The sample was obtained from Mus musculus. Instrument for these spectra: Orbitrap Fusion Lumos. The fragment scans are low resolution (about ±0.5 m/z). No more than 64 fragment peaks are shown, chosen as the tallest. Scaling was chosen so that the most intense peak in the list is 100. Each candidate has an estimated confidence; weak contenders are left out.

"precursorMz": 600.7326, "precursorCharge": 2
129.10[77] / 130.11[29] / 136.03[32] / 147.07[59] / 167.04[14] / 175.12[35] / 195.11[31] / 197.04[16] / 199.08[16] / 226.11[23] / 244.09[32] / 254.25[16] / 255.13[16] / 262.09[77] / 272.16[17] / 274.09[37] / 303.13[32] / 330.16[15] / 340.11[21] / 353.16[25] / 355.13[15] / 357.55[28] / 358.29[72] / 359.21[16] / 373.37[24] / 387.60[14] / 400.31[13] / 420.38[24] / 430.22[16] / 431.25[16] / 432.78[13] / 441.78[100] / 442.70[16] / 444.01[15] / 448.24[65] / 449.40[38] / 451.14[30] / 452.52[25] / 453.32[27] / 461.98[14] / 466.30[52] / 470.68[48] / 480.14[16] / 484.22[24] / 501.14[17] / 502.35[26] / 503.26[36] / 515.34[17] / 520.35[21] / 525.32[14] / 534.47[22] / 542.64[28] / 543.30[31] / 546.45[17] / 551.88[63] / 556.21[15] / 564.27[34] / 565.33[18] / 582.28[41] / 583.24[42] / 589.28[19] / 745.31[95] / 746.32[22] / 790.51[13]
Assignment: YGHGVS(ph)EEDK [0.99]
PTMs: phosphorylation on S6
Error: +0.9 ppm
Intensity explained: 36%
Cleavages seen: 4 of 9
Precursor neutral mass: 1199.451 Da
Residues whose order the peaks leave open: Y1-H3, G4-S6
Peak annotations:
129.10,y1-H2O
147.07,y1
262.09,y2
330.16,a3
340.11,b3-H2O
358.29,b3
359.21,b3 13C
441.78,y8-H3PO4++
520.35,y4
551.88,p-H3PO4++
583.24,b6-H3PO4
589.28,y5-H3PO4
745.31,y7-H3PO4
746.32,y7-H3PO4 13C